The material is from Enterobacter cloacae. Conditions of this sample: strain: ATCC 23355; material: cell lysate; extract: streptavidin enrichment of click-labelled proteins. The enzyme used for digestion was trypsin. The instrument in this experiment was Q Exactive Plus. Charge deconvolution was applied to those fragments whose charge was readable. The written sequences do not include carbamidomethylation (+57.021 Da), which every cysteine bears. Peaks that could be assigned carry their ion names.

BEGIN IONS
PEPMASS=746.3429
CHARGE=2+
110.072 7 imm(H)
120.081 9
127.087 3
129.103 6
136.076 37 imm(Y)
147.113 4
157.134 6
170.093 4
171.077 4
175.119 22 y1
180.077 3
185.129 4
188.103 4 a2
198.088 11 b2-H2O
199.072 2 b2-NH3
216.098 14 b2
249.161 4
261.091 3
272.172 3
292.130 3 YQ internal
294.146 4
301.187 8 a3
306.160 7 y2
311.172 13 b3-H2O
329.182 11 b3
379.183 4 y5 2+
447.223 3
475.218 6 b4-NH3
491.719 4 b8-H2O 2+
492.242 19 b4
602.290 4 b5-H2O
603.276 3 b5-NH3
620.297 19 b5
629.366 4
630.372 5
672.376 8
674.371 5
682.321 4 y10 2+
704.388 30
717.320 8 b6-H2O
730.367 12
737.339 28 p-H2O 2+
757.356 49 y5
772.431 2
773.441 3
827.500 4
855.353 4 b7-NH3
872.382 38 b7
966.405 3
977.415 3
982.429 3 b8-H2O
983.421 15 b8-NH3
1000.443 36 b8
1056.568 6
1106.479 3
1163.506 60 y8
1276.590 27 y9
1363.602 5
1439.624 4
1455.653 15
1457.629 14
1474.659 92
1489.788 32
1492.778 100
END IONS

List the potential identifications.
QSLYQDHQWMR (firm, 99%)

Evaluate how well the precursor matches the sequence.
Calc. m/z 746.3435, error -0.8 ppm.